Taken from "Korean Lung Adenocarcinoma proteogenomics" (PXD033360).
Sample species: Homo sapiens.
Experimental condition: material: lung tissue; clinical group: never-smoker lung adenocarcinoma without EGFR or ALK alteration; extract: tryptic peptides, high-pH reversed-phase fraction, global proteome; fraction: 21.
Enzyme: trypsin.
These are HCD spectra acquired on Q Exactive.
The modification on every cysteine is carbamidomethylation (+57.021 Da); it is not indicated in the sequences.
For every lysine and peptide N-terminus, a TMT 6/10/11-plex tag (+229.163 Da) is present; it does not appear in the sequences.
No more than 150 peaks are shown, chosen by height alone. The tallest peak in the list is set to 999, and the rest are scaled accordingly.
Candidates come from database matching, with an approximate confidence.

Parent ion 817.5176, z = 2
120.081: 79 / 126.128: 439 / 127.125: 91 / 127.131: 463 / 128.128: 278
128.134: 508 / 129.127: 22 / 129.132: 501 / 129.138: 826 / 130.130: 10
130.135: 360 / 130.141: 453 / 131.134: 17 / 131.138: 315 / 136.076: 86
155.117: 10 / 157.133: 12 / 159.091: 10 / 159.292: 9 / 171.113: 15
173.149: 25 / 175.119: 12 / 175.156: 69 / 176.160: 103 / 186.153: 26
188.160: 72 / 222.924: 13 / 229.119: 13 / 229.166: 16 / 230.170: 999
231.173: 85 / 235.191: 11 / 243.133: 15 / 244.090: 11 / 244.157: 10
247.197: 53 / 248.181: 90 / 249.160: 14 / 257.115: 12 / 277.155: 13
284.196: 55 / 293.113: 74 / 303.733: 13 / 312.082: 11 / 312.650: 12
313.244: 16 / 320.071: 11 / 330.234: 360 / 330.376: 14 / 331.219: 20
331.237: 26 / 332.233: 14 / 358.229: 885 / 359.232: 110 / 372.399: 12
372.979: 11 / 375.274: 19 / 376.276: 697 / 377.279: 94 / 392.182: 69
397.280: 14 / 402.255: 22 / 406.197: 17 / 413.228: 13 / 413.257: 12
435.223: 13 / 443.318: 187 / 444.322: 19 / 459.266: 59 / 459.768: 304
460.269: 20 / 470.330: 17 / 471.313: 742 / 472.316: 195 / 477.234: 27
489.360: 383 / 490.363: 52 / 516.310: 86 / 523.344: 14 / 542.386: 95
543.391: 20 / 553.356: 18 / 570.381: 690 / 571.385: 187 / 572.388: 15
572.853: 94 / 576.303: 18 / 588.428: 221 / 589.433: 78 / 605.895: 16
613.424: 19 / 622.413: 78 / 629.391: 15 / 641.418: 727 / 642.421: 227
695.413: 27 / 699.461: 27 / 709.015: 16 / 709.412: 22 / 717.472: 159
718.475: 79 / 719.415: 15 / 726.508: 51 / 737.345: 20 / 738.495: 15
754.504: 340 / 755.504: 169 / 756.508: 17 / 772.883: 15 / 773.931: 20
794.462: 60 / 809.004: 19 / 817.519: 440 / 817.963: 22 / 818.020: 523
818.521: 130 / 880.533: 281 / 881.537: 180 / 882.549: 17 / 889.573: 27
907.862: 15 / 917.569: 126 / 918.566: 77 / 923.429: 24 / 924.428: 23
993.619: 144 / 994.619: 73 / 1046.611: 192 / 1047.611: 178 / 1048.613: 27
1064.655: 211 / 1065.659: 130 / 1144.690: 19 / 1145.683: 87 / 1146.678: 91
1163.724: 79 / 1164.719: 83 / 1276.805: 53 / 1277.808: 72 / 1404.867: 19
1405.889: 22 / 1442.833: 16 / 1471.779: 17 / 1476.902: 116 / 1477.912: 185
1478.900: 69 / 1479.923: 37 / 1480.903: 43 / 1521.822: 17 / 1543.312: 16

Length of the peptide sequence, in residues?
It has 10 residues.

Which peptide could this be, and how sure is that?
QLVAIYEVLK
Certainty: near certain

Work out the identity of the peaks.
376.28 y1; 489.36 y2; 588.43 y3; 717.47 y4; 880.53 y5; 993.62 y6; 1064.66 y7; 1163.72 y8; 1276.81 y9; 358.23 b1; 471.31 b2; 570.38 b3; 641.42 b4; 754.50 b5; 917.57 b6; 1046.61 b7; 1145.68 b8; 699.46 y4-H2O; 553.36 b3-NH3; 330.23 a1; 443.32 a2; 542.39 a3; 613.42 a4; 726.51 a5; 889.57 a6; 809.00 precursor-NH3++; 817.52 precursor++; 171.11 internal-VA; 229.12 internal-EV; 249.16 internal-IY-CO; 277.16 internal-IY; 284.20 internal-LVA; 293.11 internal-YE; 392.18 internal-YEV; 397.28 internal-LVAI; 406.20 internal-IYE; 477.23 internal-AIYE; 136.08 imm Y; 230.17 cleaved tag; 126.13 reporter ion; 127.13 reporter ion; 127.13 reporter ion; 128.13 reporter ion; 128.13 reporter ion; 129.13 reporter ion; 129.13 reporter ion; 129.14 reporter ion; 130.13 reporter ion; 130.14 reporter ion; 130.14 reporter ion; 131.13 reporter ion; 131.14 reporter ion; 231.17 cleaved tag iso1; 331.24 a1 iso1; 359.23 b1 iso1; 377.28 y1 iso1; 444.32 a2 iso1; 472.32 b2 iso1; 490.36 y2 iso1; 543.39 a3 iso1; 571.39 b3 iso1; 572.39 b3 iso2; 589.43 y3 iso1; 642.42 b4 iso1; 718.48 y4 iso1; 755.50 b5 iso1; 756.51 b5 iso2; 818.02 precursor++ iso1; 818.52 precursor++ iso2; 881.54 y5 iso1; 918.57 b6 iso1; 994.62 y6 iso1; 1047.61 b7 iso1; 1048.61 b7 iso2; 1065.66 y7 iso1; 1146.68 b8 iso1; 1164.72 y8 iso1; 1277.81 y9 iso1

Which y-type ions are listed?
y1, y2, y3, y4, y5, y6, y7, y8 and y9.

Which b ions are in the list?
b1, b2, b3, b4, b5, b6, b7 and b8.